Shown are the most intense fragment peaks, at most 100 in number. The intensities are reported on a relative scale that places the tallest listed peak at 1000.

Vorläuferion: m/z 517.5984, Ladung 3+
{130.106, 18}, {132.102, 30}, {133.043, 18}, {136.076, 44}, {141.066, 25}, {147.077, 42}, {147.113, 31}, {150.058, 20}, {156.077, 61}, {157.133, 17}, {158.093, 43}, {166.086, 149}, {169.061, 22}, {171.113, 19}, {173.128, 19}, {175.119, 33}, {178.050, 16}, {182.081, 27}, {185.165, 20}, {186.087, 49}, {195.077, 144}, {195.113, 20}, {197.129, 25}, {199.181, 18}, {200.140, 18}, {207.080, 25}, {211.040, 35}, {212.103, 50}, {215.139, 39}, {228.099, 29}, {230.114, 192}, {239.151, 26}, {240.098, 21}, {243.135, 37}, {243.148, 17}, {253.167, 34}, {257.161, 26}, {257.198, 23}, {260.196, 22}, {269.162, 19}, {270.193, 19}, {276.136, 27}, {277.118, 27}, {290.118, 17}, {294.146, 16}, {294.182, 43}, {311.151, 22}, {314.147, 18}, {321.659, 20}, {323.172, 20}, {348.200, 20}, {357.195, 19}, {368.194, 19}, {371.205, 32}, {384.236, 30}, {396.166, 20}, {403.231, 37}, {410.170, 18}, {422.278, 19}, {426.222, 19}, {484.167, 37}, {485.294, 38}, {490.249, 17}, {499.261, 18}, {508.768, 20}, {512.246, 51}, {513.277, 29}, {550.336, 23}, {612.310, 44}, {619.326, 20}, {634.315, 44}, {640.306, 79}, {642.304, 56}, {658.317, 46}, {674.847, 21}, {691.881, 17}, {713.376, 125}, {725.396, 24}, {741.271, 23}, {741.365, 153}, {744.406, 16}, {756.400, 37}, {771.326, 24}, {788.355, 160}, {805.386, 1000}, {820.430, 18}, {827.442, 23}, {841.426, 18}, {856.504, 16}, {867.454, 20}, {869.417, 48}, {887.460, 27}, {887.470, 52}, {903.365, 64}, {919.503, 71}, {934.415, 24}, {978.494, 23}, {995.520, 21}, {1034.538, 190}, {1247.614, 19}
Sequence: NAQLEQSTEQKKF
Confidence: probable
PTMs: none
Molecular formula: C66H107N19O24
Monoisotopic mass: 1549.7736 Da
Backbone bonds with an ion: 8 of 12
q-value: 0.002
Measured neutral mass: 1549.773 Da
Stretches of unproven order: N1-A2, L4-E5, S7-E9
Fragment annotation: 158.093 (a2); 166.086 (y1); 169.061 (b2-17); 186.087 (b2); 294.182 (y2); 314.147 (b3); 422.278 (y3); 550.336 (y4); 619.326 (y10(2+)); 674.847 (y11-17(2+)); 867.454 (y7); 978.494 (y8-17); 995.520 (y8)

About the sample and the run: Taxon: Caenorhabditis elegans. Experimental condition: strain: syp-4::ha(ie29); gfp::cosa-1(meIs8); genotype: HA-tagged SYP-4, GFP-tagged COSA-1; material: meiotic nuclei from germline; time: young adult (48 hours after L1); medium: peptone-enriched nematode growth medium with E. coli OP50; treatment: bait: anti-HA antibody (SYP-4::HA); extract: anti-HA immunoprecipitation, in-gel digestion. Digestion of the proteins employed chymotrypsin.